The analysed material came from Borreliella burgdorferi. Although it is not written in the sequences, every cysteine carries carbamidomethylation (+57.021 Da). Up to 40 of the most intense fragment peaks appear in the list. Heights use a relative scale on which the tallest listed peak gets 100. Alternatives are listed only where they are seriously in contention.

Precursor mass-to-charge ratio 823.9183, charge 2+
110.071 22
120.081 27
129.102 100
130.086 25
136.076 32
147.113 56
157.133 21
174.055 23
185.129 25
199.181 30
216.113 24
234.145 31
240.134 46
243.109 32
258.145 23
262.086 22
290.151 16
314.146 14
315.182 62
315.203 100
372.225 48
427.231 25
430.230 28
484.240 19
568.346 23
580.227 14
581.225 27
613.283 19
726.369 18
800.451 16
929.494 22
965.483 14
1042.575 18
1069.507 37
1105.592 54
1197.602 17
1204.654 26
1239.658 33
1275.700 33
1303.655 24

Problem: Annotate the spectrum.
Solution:
147.113	y1
315.203	y3
430.230	y4
800.451	y8
929.494	y9
1042.575	y10
1303.655	y12
129.102	y1-H2O
130.086	y1-NH3
1239.658	y12-CH4SO
240.134	internal SGI-H2O
258.145	internal SGI

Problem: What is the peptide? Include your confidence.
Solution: (ac)-W(ox)VNM(ox)IESGIIDPAK
Est. probability: 0.90